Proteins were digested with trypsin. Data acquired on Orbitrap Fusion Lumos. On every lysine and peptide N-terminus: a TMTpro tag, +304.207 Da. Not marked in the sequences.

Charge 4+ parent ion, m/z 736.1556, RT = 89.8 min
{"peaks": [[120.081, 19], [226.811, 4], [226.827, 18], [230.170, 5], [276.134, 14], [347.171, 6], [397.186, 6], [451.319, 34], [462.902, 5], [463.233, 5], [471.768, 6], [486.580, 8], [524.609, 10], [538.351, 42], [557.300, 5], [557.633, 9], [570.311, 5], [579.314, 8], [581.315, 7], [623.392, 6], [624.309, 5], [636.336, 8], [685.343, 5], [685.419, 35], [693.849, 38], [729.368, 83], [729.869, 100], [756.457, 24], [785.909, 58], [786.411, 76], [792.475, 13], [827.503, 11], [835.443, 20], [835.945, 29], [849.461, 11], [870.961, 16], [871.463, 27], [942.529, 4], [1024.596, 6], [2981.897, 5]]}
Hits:
#1 GHTLTQSQNDALVAVFQAAFSK - 99%
Formula: C119[13C]14H211N31[15N]4O39
Error: -0.7 ppm
Share of listed intensity explained: 82%
Measured neutral mass: 2940.593 Da
Residues the ladder does not order: G1-Q6, S7-Q8, V15-A18
Peaks accounted for:
120.081,immonium F
276.134,internal FQ
347.171,internal FQA
451.319,y1
471.768,b6 2+
538.351,y2
570.311,b8-H2O 2+
579.314,b8 2+
636.336,b9 2+
685.419,y3
693.849,b10 2+
729.368,b11 2+
729.869,b11 2+ 13C
756.457,y4
785.909,b12 2+
786.411,b12 2+ 13C
835.443,b13 2+
835.945,b13 2+ 13C
870.961,b14 2+
871.463,b14 2+ 13C
942.529,b6